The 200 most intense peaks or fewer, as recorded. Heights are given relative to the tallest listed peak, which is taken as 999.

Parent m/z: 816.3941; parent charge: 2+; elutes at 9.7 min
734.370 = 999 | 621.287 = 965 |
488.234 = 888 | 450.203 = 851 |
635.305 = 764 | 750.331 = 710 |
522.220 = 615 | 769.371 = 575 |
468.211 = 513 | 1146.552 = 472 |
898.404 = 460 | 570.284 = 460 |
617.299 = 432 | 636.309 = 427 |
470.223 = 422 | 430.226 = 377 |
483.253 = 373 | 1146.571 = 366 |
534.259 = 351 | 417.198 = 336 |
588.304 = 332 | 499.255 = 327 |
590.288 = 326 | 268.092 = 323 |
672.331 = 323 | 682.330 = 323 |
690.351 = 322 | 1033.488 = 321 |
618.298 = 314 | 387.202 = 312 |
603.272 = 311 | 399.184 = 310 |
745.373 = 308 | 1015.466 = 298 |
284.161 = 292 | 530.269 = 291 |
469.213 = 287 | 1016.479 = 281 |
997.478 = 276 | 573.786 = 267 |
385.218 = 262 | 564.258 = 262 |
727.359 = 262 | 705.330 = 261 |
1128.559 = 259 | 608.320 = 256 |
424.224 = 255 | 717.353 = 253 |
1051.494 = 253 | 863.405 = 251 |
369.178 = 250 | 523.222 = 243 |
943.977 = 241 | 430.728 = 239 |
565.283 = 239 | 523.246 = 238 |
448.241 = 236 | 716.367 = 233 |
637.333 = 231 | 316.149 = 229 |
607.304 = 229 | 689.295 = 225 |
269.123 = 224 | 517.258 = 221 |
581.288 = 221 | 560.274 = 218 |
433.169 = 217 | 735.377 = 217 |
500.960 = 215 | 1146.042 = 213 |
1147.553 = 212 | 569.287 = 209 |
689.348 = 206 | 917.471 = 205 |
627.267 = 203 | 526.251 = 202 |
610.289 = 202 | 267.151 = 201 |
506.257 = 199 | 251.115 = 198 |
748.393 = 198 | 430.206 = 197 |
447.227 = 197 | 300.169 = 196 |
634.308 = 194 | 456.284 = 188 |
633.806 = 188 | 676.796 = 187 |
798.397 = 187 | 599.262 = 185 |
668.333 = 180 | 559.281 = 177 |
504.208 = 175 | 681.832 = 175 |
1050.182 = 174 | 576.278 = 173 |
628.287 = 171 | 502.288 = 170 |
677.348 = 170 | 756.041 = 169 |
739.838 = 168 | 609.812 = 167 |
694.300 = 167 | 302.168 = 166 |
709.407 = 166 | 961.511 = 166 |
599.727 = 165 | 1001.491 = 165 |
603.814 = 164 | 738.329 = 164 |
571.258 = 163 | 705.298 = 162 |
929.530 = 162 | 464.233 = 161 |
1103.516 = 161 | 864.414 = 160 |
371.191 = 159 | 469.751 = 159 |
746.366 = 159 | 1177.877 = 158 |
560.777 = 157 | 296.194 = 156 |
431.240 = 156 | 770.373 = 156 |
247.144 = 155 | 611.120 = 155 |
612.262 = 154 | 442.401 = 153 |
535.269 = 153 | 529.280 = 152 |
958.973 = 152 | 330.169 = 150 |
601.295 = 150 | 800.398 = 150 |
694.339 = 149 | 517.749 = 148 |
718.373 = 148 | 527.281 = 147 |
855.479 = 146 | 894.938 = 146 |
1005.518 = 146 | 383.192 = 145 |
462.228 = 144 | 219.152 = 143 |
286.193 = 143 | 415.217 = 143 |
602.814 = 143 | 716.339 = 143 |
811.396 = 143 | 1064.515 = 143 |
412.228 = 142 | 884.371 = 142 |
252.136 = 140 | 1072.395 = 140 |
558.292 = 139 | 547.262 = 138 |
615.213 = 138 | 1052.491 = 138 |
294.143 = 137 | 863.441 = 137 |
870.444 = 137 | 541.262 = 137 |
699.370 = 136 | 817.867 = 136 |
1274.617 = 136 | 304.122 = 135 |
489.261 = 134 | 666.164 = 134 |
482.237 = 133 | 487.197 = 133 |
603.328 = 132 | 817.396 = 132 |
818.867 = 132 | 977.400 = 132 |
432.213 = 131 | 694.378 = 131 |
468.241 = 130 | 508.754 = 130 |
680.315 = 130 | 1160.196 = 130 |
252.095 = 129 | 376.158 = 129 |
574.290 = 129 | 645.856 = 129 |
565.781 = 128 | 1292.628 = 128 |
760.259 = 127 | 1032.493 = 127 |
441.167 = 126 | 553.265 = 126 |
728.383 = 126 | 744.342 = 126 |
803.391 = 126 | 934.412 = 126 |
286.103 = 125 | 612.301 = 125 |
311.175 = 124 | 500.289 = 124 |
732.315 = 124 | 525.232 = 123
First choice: IDTSAFVESTLQSAY (0.99)
PTMs: none
Molecular formula: C72H110N16O27
Mass error: +0.6 ppm
Share of listed intensity explained: 27%
Bonds covered: 10 of 14
Protein's organism: Acetivibrio thermocellus
Termini: one end was not made by the enzyme
Stretches of unproven order: I1-T3, S13-Y15
Assigned peaks: a3 (302.17); internal VES (316.15); b3 (330.17); b4-H2O (399.18); b4 (417.20); internal STLQ (430.23); y4-H2O (450.20); y4 (468.21); y4 isotope (469.21); b5-H2O (470.22); b5 (488.23); y5-NH3 (564.26); y5 (581.29); a6 (607.30); b6-H2O (617.30); b6-H2O isotope (618.30); b6 (635.31); b6 isotope (636.31); y6 (682.33); b7-H2O (716.37); b7 (734.37); b7 isotope (735.38); y7 (769.37); y7 isotope (770.37); b8 (863.41); b8 isotope (864.41); y8 (898.40); y9 (997.48); b10-H2O (1033.49); b10 (1051.49); b10 isotope (1052.49); b11-H2O (1146.57); b12-H2O (1274.62); b12 (1292.63)

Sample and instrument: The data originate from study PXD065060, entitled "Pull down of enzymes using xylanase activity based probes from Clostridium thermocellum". The sample is from Acetivibrio thermocellus DSM 2360. Sample conditions: strain: DSM 2360; material: secretome; medium: MTC medium with cellobiose; treatment: vehicle (DMSO). Peptides were produced with trypsin as the protease. What were the spectra measured on? timsTOF HT.